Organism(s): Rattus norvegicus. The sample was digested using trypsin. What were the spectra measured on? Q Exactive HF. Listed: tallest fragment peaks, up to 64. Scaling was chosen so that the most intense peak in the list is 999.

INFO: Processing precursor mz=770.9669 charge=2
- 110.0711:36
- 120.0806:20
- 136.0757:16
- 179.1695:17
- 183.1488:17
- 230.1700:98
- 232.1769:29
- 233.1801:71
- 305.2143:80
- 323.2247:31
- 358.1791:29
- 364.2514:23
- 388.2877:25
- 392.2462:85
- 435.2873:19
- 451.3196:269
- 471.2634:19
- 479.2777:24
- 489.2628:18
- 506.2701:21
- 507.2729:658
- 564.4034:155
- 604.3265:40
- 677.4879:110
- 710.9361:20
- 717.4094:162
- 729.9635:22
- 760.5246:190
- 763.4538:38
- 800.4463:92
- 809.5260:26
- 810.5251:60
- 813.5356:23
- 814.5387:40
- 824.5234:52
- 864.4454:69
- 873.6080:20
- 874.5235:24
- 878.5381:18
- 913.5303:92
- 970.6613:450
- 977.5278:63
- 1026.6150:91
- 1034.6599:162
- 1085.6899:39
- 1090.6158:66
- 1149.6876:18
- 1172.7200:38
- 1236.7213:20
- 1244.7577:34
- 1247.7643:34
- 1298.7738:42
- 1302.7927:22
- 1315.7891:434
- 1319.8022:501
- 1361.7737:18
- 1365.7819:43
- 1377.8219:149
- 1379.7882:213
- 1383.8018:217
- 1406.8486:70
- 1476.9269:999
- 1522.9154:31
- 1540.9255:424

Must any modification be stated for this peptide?
The answer is yes: a TMTpro tag on the N-terminus, oxidation on M5 and a TMTpro tag on K8.

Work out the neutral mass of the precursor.
1539.919 Da, the result of (m/z minus 1.00728) times 2.

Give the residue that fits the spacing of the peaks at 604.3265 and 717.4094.
It works out to 113.0829, which fits leucine or isoleucine (L/I) (residue mass 113.0841).

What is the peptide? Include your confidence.
(+304.21)-SDPIM(+15.99)LLK(+304.21) [99%]

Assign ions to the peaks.
507.27 b2; 970.66 y6-CH4SO; 1540.93 prec; 451.32 y1; 760.52 y4-CH4SO; 717.41 b4; 1034.66 y6; 564.40 y2; 677.49 y3; 800.45 b5-CH4SO; 913.53 b6-CH4SO; 1026.62 b7-CH4SO; 392.25 b1; 305.21 intact tag; 864.45 b5; 1090.62 b7; 977.53 b6; 824.52 y4; 604.33 b3; 1085.69 y7-CH4SO; 358.18 internal-PIM(+15.99); 479.28 a2; 364.25 a1; 873.61 y5-CH4SO; 471.26 internal-PIM(+15.99)L; 489.26 b2-H2O; 1149.69 y7

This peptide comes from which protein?
Pyruvate dehydrogenase E1 component subunit alpha, somatic form, mitochondrial (Pdha1, P26284), residues 314 to 321 (other genes whose proteins hold it: 1).

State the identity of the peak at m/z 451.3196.
The ion y1 accounts for m/z 451.3196: the last residue (K), charge 1+.

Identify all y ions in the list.
y1, y2, y3, y4, y6 and y7.